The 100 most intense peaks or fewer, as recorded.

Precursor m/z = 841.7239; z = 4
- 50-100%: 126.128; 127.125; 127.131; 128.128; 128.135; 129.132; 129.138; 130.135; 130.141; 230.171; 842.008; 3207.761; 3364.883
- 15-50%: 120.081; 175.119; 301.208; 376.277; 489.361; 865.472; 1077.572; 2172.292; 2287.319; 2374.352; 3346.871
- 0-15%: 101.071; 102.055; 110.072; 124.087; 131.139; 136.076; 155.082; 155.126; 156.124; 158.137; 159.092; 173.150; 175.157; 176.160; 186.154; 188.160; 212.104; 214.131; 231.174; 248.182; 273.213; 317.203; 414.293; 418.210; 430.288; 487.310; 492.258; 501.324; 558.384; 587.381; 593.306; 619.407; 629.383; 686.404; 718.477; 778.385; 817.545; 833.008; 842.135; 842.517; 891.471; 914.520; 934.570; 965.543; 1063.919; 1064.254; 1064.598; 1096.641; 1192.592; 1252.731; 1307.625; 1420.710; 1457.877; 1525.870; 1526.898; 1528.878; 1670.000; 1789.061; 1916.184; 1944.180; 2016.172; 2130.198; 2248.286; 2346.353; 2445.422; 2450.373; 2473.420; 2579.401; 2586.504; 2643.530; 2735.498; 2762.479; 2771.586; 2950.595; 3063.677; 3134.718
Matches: {"[+229.1629]-ALSQGVESVK[+229.1629]K[+229.1629]EIDDSVLGQTGPYR": 0.99}
Modifications: a TMT 6/10/11-plex tag on the N-terminus, a TMT 6/10/11-plex tag on K10 and a TMT 6/10/11-plex tag on K11
Chemical formula: C139[13C]12H250N35[15N]3O47
Matched intensity: 65%
From protein: Mitochondrial import inner membrane translocase subunit TIM44 (TIMM44, O43615)
Residues: 178-202
Protein's organism: Homo sapiens
Precursor neutral mass: 3362.866 Da
Annotated peaks:
- 101.07: imm Q
- 102.06: imm E
- 126.13: reporter
- 127.13: reporter
- 127.13: reporter
- 128.13: reporter
- 128.14: reporter
- 129.13: reporter
- 129.14: reporter
- 130.14: reporter
- 130.14: reporter
- 131.14: reporter
- 136.08: imm Y
- 175.12: y1
- 230.17: whole tag
- 231.17: whole tag iso1
- 273.21: a1
- 301.21: b1
- 414.29: b2
- 418.21: y3-NH3
- 492.26: y4
- 501.32: b3
- 593.31: y5
- 629.38: b4
- 686.40: b5
- 778.39: y7
- 891.47: y8
- 914.52: b7
- 1063.92: b24 3+
- 1064.25: b24 3+ iso1
- 1064.60: b24 3+ iso2
- 1077.57: y10
- 1192.59: y11
- 1307.63: y12
- 1420.71: y13
- 1457.88: b10
- 1916.18: a12
- 1944.18: b12
- 2172.29: b14
- 2287.32: b15
- 2346.35: a16
- 2374.35: b16
- 2445.42: a17
- 2450.37: y18
- 2473.42: b17
- 2579.40: y19
- 2586.50: b18
- 2643.53: b19
- 2735.50: y21
- 2771.59: b20
- 2950.60: y23
- 3063.68: y24

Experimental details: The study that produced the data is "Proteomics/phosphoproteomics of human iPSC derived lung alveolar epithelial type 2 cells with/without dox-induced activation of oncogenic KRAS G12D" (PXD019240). Material from Homo sapiens was analysed. Recorded for this sample: strain: iPSC line with NKX2-1 GFP and SFTPC tdTomato reporters; material: iPSC-derived alveolar epithelial type 2 cells; genotype: doxycycline-inducible KRAS G12D in AAVS1; extract: whole proteome; tmt mix: doxycycline vs vehicle. Digest: trypsin. Spectra from Q Exactive HF-X. The peak lists were processed by MaxQuant, which moves fragments of known charge to their 1+ m/z.